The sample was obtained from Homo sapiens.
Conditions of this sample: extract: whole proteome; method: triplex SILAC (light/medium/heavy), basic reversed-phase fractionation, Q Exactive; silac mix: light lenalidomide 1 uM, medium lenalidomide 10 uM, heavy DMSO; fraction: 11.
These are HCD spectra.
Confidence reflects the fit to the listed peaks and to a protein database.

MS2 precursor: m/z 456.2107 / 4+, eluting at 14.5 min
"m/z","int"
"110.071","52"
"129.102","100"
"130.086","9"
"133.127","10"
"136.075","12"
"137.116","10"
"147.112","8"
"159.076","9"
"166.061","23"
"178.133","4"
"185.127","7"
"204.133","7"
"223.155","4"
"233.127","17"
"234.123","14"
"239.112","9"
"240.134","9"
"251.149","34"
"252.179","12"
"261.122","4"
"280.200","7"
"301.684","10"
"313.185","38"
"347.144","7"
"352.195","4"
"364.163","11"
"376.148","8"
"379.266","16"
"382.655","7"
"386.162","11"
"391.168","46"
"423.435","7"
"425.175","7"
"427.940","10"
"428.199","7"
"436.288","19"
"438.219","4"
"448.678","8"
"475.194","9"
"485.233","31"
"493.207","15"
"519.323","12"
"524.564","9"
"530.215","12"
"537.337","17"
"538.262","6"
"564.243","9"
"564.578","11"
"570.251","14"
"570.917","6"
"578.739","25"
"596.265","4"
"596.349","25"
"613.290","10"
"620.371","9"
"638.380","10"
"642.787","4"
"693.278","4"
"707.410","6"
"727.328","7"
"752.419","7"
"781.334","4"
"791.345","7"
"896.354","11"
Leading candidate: IHTGEKPYDC(cam)KEC(cam)GK (prob. 0.80) / IHTGEKPYN(deam)C(cam)KEC(cam)GK (prob. 0.10)
Measured neutral mass: 1820.814 Da
Fragment ions (best match):
m/z 147.112: y(1)
m/z 204.133: y(2)
m/z 364.163: y(3)
m/z 493.207: y(4)
m/z 781.334: y(6)
m/z 391.168: y(6)(2+)
m/z 896.354: y(7)
m/z 448.678: y(7)(2+)
m/z 530.215: y(8)(2+)
m/z 578.739: y(9)(2+)
m/z 386.162: y(9)(3+)
m/z 642.787: y(10)(2+)
m/z 524.564: y(13)(3+)
m/z 570.251: y(14)(3+)
m/z 427.940: y(14)(4+)
m/z 251.149: b(2)
m/z 352.195: b(3)
m/z 538.262: b(5)
m/z 129.102: y(1)-H2O
m/z 130.086: y(1)-NH3
m/z 475.194: y(4)-H2O
m/z 382.655: y(6)-NH3(2+)
m/z 223.155: a(2)
m/z 376.148: int(PYD)
m/z 425.175: int(HTGE)
m/z 110.071: immonium H
m/z 136.075: immonium Y